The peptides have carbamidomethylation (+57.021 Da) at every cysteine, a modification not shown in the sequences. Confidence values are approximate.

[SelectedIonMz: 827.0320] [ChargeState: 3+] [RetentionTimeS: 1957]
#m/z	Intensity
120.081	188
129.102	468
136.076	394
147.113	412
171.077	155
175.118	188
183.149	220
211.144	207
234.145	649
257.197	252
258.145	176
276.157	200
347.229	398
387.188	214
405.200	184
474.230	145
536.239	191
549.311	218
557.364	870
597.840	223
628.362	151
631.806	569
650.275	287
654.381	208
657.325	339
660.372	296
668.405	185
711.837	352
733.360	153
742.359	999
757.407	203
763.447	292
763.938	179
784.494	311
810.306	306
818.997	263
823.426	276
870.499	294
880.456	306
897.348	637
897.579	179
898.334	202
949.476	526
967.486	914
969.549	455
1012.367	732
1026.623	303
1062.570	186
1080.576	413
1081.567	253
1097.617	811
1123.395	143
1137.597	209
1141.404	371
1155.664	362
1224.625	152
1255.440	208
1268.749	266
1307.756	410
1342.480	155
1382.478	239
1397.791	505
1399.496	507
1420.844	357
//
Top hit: KPLSSFYGSIGSNEDSCNMEEK (0.99)
Mods: only the fixed ones
Share of listed intensity explained: 45%
Backbone bonds with an ion: 16 of 21
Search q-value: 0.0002
Protein: Zinc finger protein 185 with LIM domain (ZNF185, A0A3Q1MPD6)
Protein's organism: Bos taurus
What each peak is: 120.081 -> imm. F | 129.102 -> y1-H2O | 136.076 -> imm. Y | 147.113 -> y1 | 183.149 -> int. PL-CO | 211.144 -> int. PL | 258.145 -> y2-H2O | 276.157 -> y2 | 387.188 -> y3-H2O | 405.200 -> y3 | 536.239 -> y4 | 650.275 -> y5 | 660.372 -> b6 | 810.306 -> y6 | 823.426 -> b7 | 880.456 -> b8 | 897.348 -> y7 | 949.476 -> b9-H2O | 967.486 -> b9 | 1012.367 -> y8 | 1062.570 -> b10-H2O | 1080.576 -> b10 | 1123.395 -> y9-H2O | 1137.597 -> b11 | 1141.404 -> y9 | 1224.625 -> b12 | 1255.440 -> y10 | 1342.480 -> y11 | 1382.478 -> y12-NH3 | 1399.496 -> y12

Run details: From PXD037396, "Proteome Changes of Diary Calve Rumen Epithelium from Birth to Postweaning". The biological source of the sample is Bos taurus. Sample details: strain: Holstein; material: rumen epithelium. Cleavage enzyme: trypsin. Instrument: Q Exactive HF; fragmentation: HCD.